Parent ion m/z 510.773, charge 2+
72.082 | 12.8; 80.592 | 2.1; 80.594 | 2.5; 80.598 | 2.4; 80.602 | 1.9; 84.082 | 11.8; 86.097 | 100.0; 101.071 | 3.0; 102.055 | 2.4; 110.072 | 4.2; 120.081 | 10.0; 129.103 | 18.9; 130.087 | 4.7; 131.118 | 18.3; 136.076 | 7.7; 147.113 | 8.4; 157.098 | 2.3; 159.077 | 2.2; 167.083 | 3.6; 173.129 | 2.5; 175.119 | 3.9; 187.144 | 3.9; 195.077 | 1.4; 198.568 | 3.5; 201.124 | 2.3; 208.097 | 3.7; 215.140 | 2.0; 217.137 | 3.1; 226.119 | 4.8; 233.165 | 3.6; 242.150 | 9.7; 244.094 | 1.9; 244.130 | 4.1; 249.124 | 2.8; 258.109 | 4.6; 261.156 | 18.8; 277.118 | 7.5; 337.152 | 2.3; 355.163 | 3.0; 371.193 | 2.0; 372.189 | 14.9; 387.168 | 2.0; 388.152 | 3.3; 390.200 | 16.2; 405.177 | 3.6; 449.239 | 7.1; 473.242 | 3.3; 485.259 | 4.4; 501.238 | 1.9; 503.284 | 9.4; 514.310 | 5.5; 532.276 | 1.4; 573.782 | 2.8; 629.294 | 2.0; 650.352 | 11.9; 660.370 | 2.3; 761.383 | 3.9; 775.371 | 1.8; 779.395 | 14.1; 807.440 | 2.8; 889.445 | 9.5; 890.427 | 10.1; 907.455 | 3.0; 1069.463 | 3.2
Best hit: IQEFIENK
Estimated probability: 0.99
Chemical formula: C46H73N11O15; Calculated mass: 1019.5288 Da; Matched intensity: 69%; Backbone bonds with an ion: 7 of 7; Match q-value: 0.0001; Observed mass: 1019.531 Da; Residues the ladder does not order: none
Fragment matches: 86.097 -> imm. L/I | 129.103 -> y1-H2O | 261.156 -> y2 | 390.200 -> y3 | 372.189 -> y3-H2O | 779.395 -> y6 | 650.352 -> y5 | 84.082 -> imm. K-NH3 | 890.427 -> y7-NH3 | 120.081 -> imm. F | 242.150 -> b2 | 889.445 -> y7-H2O | 503.284 -> y4 | 147.113 -> y1 | 277.118 -> int EF | 130.087 -> y1-NH3 | 258.109 -> int QE | 244.130 -> y2-NH3 | 761.383 -> y6-H2O | 405.177 -> int QEF | 907.455 -> y7 | 101.071 -> imm. Q | 249.124 -> int EF-CO | 102.055 -> imm. E | 387.168 -> int QEF-H2O | 371.193 -> b3 | 244.094 -> int EN | 501.238 -> b4-NH3

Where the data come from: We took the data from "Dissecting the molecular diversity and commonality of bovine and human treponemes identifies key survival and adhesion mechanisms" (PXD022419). The protease here was trypsin. Analysis was carried out on Q Exactive.